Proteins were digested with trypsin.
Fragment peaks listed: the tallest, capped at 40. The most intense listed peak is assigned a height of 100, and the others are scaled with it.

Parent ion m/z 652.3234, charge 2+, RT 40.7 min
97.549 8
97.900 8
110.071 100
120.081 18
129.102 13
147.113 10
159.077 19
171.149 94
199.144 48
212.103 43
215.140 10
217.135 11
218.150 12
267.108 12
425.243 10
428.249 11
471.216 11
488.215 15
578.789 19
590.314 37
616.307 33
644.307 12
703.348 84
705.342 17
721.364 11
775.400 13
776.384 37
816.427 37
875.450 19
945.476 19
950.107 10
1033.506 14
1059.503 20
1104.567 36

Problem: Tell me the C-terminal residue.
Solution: It is arginine (R).

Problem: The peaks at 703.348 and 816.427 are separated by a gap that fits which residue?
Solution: The separation is 113.079, consistent with leucine or isoleucine (L/I) at residue mass 113.084.

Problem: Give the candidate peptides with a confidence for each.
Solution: FPNELSGGQAQR
Estimated confidence: 99%

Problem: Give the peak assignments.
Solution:
m/z 703.348: y7
m/z 816.427: y8
m/z 616.307: y6
m/z 1059.503: y10
m/z 578.789: y11^2
m/z 945.476: y9
m/z 120.081: Imm-F
m/z 488.215: b4
m/z 217.135: a2

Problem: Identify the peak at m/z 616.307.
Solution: At m/z 616.307 the ion is y6, which denotes the last 6 residues (GGQAQR), charge 1+.

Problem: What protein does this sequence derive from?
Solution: Osmoprotection ATP-binding protein (BB406_01375, A0AAE5NZV4, Helicobacter pylori), residues 132 to 143 (shared; other genes: 36).

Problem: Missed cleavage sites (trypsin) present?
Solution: Missed sites: 0.

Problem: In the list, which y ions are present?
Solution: y6, y7, y8, y9, y10 and y11.